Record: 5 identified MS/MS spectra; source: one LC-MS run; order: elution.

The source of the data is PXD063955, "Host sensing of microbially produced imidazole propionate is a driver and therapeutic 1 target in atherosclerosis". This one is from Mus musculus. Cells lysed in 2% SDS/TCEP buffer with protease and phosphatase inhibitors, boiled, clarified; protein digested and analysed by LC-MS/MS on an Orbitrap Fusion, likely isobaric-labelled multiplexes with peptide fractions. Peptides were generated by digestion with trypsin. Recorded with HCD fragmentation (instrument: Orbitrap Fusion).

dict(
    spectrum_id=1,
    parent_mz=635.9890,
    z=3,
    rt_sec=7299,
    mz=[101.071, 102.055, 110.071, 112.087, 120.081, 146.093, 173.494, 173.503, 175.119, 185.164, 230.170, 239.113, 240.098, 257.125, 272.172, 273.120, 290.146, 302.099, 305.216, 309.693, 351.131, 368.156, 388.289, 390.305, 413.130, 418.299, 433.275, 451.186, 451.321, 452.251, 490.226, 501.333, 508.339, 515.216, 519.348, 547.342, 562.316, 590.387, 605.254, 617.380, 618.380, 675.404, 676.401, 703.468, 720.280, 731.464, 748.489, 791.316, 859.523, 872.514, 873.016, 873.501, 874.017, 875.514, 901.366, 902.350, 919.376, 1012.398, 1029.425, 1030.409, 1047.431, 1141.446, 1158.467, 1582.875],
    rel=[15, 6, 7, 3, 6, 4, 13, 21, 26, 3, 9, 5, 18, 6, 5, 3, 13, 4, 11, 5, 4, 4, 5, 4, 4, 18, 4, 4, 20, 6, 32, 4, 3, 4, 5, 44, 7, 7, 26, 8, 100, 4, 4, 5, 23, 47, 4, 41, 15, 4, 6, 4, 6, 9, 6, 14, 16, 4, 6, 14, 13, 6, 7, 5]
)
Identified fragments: {"immonium Q": 101.071, "immonium E": 102.055, "immonium R-NH3": 112.087, "y1": 175.119, "internal QQ": 257.125, "y2-NH3": 273.120, "y2": 290.146, "internal ADD": 302.099, "cleaved tag": 305.216, "a1": 390.305, "b1": 418.299, "y8-H2O 2+": 451.186, "y4": 490.226, "y9-H2O 2+": 515.216, "a2": 519.348, "b2": 547.342, "a3": 590.387, "y5": 605.254, "b3": 618.380, "a4": 703.468, "y6": 720.280, "b4": 731.464, "y7": 791.316, "b5": 859.523, "y8-H2O": 901.366, "y8-NH3": 902.350, "y8": 919.376, "y9-H2O": 1029.425, "y9-NH3": 1030.409, "y9": 1047.431, "y10-NH3": 1158.467}
Proposed sequence: [TMTpro]-IQ[Deamidated]ALQQQADDAEDR
P(correct): 99%
Calculated mass: 1904.9400 Da

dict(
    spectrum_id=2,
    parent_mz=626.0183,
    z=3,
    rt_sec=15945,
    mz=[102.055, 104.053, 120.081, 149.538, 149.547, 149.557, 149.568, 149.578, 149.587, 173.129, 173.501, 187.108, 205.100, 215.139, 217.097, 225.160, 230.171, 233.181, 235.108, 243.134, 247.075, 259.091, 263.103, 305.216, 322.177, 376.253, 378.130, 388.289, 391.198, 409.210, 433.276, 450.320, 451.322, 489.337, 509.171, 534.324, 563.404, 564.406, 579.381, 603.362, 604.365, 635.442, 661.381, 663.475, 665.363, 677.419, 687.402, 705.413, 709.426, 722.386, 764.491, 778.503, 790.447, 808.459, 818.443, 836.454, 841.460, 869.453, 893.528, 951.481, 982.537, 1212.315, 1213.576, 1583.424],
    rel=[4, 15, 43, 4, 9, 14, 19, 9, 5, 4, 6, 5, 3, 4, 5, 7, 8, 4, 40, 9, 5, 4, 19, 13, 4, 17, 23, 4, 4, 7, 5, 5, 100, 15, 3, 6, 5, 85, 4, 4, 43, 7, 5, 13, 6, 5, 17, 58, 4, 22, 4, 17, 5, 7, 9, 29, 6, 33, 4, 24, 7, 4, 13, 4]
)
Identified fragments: {"immonium M": 104.053, "immonium F": 120.081, "internal N[Deamidated]F-CO": 235.108, "internal MN[Deamidated]": 247.075, "internal N[Deamidated]F": 263.103, "cleaved tag": 305.216, "b1": 376.253, "internal N[Deamidated]FD": 378.130, "y1": 451.322, "b2": 489.337, "internal MN[Deamidated]FD": 509.171, "y2": 564.406, "b3": 604.365, "y3": 663.475, "a4": 677.419, "b4-H2O": 687.402, "b4": 705.413, "y4": 778.503, "a5": 808.459, "b5-H2O": 818.443, "b5": 836.454, "b6": 951.481, "b8": 1213.576}
Proposed sequence: [TMTpro]-ALDTMN[Deamidated]FDVIK[TMTpro]
P(correct): 99%
Calculated mass: 1875.0309 Da

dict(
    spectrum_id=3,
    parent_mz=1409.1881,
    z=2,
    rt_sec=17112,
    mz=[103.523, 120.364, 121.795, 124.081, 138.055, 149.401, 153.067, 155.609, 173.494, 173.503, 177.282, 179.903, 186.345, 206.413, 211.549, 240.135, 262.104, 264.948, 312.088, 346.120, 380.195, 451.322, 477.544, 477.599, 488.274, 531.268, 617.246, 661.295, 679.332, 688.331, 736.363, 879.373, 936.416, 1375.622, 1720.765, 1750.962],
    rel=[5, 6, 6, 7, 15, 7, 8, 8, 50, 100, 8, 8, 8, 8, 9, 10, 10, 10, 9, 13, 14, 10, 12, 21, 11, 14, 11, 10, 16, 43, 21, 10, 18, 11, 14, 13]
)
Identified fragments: {"y2": 262.104, "y4": 488.274, "b4": 736.363, "b13": 1720.765}
Proposed sequence: [TMTpro]-DC[Carbamidomethyl]VGPEVENAC[Carbamidomethyl]ANPAAGTVILLEN
P(correct): 90%
Calculated mass: 2816.3645 Da

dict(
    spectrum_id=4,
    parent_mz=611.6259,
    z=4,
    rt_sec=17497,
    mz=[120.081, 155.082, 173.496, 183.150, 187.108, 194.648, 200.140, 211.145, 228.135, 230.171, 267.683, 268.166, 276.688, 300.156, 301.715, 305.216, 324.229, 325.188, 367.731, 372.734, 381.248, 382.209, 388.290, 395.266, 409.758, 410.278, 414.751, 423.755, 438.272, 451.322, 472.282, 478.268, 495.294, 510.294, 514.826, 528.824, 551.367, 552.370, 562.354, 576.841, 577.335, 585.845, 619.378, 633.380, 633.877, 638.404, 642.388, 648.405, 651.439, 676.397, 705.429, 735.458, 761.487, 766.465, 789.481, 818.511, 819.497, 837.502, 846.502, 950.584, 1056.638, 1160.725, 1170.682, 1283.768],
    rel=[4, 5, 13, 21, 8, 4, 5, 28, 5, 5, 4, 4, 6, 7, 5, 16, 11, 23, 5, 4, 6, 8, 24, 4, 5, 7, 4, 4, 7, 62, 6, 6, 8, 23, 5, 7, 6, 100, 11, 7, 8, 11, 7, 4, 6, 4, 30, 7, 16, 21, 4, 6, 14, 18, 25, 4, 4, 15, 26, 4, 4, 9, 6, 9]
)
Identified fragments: {"internal GP": 155.082, "internal PL-CO": 183.150, "internal LN-CO": 200.140, "internal PL": 211.145, "internal LN": 228.135, "y2-H2O 2+": 267.683, "internal LGP": 268.166, "y2 2+": 276.688, "internal LAD": 300.156, "cleaved tag": 305.216, "internal IPL": 324.229, "internal PLN": 325.188, "internal LGPL": 381.248, "internal GPLN": 382.209, "internal PLLA": 395.266, "b6-H2O 2+": 414.751, "b6 2+": 423.755, "internal PLNI": 438.272, "y1": 451.322, "b7 2+": 472.282, "internal PLLAD": 510.294, "b8 2+": 528.824, "y2": 552.370, "b2": 562.354, "b9-H2O 2+": 576.841, "b9-NH3 2+": 577.335, "b9 2+": 585.845, "b3": 619.378, "b10-H2O 2+": 633.380, "b10-NH3 2+": 633.877, "b10 2+": 642.388, "a4": 648.405, "y3": 651.439, "b4": 676.397, "a5": 761.487, "y4": 766.465, "b5": 789.481, "a6": 818.511, "y5-H2O": 819.497, "y5": 837.502, "b6": 846.502, "y6": 950.584, "b8": 1056.638, "y8": 1160.725, "b9": 1170.682, "b10": 1283.768}
Proposed sequence: K[TMTpro]EGGLGPLNIPLLADVTK[TMTpro]
P(correct): 95%
Calculated mass: 2442.4707 Da

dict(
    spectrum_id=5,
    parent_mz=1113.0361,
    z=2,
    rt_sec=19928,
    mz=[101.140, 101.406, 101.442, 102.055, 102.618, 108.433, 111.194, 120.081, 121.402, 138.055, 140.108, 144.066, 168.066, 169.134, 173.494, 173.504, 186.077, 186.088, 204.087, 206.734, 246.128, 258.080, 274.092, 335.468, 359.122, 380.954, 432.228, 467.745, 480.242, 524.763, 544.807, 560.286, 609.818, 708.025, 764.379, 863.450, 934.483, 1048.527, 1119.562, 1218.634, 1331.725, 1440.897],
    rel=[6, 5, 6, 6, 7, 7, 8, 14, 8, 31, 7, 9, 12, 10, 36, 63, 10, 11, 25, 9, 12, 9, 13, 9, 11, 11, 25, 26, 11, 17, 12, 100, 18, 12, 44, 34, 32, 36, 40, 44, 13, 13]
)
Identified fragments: {"immonium E": 102.055, "internal DGAD": 359.122, "b5": 764.379, "b6": 863.450, "b7": 934.483, "b8": 1048.527, "b9": 1119.562, "b10": 1218.634, "b11": 1331.725}
Proposed sequence: [TMTpro]-AEGSDVANAVLDGADC[Carbamidomethyl]IML
P(correct): 90%
Calculated mass: 2224.0676 Da